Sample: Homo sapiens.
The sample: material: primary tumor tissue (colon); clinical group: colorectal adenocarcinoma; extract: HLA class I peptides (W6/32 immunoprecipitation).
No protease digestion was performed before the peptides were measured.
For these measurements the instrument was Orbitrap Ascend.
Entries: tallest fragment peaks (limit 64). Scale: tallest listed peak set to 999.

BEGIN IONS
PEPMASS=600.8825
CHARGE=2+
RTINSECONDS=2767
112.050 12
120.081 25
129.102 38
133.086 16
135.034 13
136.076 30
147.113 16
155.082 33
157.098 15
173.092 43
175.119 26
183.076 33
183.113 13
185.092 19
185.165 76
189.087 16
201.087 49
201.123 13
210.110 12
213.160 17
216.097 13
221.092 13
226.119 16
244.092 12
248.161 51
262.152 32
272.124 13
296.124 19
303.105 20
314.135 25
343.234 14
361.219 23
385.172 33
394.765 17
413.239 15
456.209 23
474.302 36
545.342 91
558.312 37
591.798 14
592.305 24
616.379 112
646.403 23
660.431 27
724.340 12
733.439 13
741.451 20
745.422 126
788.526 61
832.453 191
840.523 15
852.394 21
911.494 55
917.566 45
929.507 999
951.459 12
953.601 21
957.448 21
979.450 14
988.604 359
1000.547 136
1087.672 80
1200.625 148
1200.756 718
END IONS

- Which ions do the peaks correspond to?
  1200.756 (precursor); 988.604 (y9); 1087.672 (y10); 185.165 (a2); 788.526 (y7); 248.161 (y2); 917.566 (y8); 129.102 (y1-H2O); 660.431 (y6); 953.601 (b9); 741.451 (b7); 394.765 (y7++); 213.160 (b2); 147.113 (y1); 413.239 (b4); 840.523 (b8); 343.234 (y3-H2O)

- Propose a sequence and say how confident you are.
  1. LVAEKVTVITK - 0.99
Probably mixed in: EAAPSEAALVSR (2+, m/z 600.82): 175.119 (y1); 201.087 (b2); 262.152 (y2); 272.124 (b3); 361.219 (y3); 456.209 (b5); 474.302 (y4); 545.342 (y5); 616.379 (y6); 745.422 (y7); 832.453 (y8); 929.507 (y9); 1000.547 (y10)